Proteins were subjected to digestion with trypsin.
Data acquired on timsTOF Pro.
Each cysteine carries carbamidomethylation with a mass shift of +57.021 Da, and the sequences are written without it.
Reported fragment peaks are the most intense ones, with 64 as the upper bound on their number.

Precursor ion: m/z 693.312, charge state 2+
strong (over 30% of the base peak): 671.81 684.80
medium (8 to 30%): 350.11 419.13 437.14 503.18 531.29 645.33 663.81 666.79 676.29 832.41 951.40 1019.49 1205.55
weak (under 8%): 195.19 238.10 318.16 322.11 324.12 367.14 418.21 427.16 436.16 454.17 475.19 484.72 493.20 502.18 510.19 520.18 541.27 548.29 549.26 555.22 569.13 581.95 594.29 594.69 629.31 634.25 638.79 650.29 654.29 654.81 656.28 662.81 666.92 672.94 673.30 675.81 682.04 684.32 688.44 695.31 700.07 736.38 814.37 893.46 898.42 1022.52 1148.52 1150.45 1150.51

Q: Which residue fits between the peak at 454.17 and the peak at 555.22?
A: Subtraction gives 101.05, which matches the residue mass of threonine (T) (101.05).

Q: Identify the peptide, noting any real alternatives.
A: [Carbamyl]-HGESTWNLENR (prob. 0.85)

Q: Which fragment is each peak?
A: precursor-NH3++ 684.80 | y8 1019.49 | y10 1205.55 | y5 645.33 | y4 531.29 | b8-NH3 951.40 | b3 367.14 | y3 418.21 | y9 1148.52 | b4-H2O 436.16 | b5 555.22 | b4 454.17 | precursor-H2O++ 684.32 | b2 238.10 | y6-NH3 814.37 | b8++ 484.72

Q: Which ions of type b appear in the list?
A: b2, b3, b4, b5 and b8.

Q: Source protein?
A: Uncharacterized protein (PGAM1, A0AC11DUI6), residues 31 to 41; it is shared, with other genes numbering 2.